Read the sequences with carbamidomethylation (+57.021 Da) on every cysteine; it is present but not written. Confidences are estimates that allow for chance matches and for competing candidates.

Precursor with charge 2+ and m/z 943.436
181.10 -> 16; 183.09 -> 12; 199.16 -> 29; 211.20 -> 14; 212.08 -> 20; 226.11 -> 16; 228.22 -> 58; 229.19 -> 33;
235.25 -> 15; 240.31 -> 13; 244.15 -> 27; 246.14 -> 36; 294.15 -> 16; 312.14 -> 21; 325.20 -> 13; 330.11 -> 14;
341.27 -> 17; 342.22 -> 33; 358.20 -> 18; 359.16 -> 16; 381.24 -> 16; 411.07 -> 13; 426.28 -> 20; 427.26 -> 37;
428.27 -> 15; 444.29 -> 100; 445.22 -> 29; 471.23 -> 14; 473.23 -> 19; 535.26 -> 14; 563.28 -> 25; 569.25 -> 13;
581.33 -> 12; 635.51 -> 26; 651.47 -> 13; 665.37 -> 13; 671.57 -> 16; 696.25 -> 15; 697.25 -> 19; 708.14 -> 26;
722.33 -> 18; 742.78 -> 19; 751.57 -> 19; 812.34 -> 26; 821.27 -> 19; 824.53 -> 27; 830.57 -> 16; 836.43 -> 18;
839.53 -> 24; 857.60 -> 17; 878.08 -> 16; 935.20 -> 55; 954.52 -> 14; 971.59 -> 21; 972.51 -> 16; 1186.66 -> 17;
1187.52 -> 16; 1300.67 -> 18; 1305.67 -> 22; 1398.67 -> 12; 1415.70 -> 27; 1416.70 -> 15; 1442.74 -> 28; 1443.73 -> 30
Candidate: INNEDNSQFKDHPTLN, 99%
PTMs: none
Calculated mass: 1884.8602 Da
Intensity explained: 45%
Cleavages seen: 10 of 15
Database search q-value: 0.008
From protein: Serine/threonine-protein kinase tousled-like 1 (TLK1, Q9UKI8)
Protein positions: 438-453
Species: Homo sapiens
Measured neutral mass: 1884.857 Da
Specificity: one end was not made by the enzyme
Matched peaks: b2-NH3 at 211.20; b2 at 228.22; y2 at 246.14; b3-NH3 at 325.20; b3 at 342.22; y4-H2O at 426.28; y4-NH3 at 427.26; y4 at 444.29; y4 iso1 at 445.22; b4 at 471.23; b5-NH3 at 569.25; y5 at 581.33; y7 at 824.53; y8-NH3 at 954.52; y8 at 971.59; y8 iso1 at 972.51; y10 at 1186.66; y11 at 1300.67; b11 at 1305.67; y12-NH3 at 1398.67; y12 at 1415.70; y12 iso1 at 1416.70; b12 at 1442.74; b12 iso1 at 1443.73

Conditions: The material is from Homo sapiens. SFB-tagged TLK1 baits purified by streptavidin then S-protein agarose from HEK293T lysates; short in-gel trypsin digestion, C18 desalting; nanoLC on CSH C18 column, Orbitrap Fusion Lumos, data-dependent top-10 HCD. Digest: trypsin. The mass spectrometer was Orbitrap Fusion Lumos. Expect fragment mass errors of up to 0.5 m/z.